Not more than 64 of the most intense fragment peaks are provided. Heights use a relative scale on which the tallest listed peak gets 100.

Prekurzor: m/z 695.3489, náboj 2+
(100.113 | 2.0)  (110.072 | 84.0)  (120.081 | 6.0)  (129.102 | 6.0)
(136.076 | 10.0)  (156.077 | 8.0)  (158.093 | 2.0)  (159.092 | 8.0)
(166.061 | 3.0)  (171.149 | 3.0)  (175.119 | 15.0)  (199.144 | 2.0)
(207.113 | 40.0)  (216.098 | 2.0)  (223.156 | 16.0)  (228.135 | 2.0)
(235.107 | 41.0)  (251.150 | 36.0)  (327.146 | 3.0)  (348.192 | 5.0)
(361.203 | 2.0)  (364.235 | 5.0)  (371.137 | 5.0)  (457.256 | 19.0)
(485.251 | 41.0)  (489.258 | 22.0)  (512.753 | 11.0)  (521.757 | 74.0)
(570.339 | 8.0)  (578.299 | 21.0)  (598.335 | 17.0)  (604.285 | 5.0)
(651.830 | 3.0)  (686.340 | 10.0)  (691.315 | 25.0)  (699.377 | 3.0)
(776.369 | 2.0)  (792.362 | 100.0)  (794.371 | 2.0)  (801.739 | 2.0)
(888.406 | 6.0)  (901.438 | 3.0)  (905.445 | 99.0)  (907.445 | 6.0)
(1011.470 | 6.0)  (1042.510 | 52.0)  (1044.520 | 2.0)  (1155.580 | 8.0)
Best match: SFLHLTSDQWR
Probability correct: 99%
Other contenders: n/a
Mods: none; Chemical formula: C63H92N18O18; Calculated monoisotopic mass: 1388.6837 Da; Mass error: -0.3 ppm; Intensity explained: 92%; Bond coverage: 10 of 10; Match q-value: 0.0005; Order not shown by the fragments: none
Marked peaks: 792.362 y6, 905.445 y7, 110.072 immonium H, 521.757 y8++, 1042.510 y8, 235.107 b2, 485.251 b4, 207.113 a2, 251.150 int LH, 691.315 y5, 489.258 y3, 578.299 y9++, 457.256 a4, 598.335 b5, 223.156 int LH-CO, 175.119 y1, 512.753 y8-H2O++, 686.340 precursor-H2O++, 159.092 immonium W, 570.339 a5, 1155.580 y9, 120.081 immonium F, 348.192 b3, 364.235 int LHL, 604.285 y4, 651.830 y10++, 699.377 b6, 901.438 b8, 158.093 y1-NH3, 361.203 y2

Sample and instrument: The sample originates from Mus musculus. Experimental condition: material: brain. Peptides were produced with trypsin as the protease. Data were collected on Q Exactive.